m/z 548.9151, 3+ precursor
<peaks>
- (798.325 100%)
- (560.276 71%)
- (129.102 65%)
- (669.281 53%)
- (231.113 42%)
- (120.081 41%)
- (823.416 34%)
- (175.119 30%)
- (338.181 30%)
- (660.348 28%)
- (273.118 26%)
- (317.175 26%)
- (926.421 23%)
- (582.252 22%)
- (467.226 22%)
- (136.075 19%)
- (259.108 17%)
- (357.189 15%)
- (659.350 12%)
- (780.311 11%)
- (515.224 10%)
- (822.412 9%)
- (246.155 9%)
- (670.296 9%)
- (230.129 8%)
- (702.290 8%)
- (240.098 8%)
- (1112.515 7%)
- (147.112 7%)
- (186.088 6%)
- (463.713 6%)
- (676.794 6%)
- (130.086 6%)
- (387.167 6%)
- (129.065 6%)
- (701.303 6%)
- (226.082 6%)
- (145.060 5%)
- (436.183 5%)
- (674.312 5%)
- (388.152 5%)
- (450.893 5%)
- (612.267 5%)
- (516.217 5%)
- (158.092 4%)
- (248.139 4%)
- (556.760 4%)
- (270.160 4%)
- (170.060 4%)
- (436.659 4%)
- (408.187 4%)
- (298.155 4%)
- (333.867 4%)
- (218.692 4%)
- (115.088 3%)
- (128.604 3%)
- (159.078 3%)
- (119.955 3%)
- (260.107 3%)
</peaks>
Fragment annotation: y1 +R 175.12; y2 +Y 338.18; y3 +E 467.23; y4 +D 582.25; y5 +S 669.28; y6 +E 798.33; y7 +K 926.42; y7++ 463.71; y8 +W 1112.52; y8++ 556.76; y1-NH3 158.09; y6-H2O 780.31; y9-NH3++ 612.27; y10-NH3++ 676.79; b2-NH3 259.11; b3-H2O 387.17; b3-NH3 388.15; b4-H2O 515.22; b4-NH3 516.22; b5-H2O 701.30; b5-NH3 702.29; a2 248.14; Imm-F 120.08; Imm-Y 136.08
Leading candidate: QFEQWKESDEYR
Estimated confidence: almost certain, 99%
PTMs: none
Monoisotopic mass: 1643.7216 Da
Mass error: +1.1 ppm
Matched intensity: 49%
Bonds covered: 8 of 11
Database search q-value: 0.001
Taxon: Paramecium tetraurelia
Precursor neutral mass: 1643.723 Da

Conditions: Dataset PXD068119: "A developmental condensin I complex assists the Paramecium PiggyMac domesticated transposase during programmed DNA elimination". Organism of origin: Paramecium tetraurelia. Protease used: trypsin. The measurements were made on timsTOF Pro 2.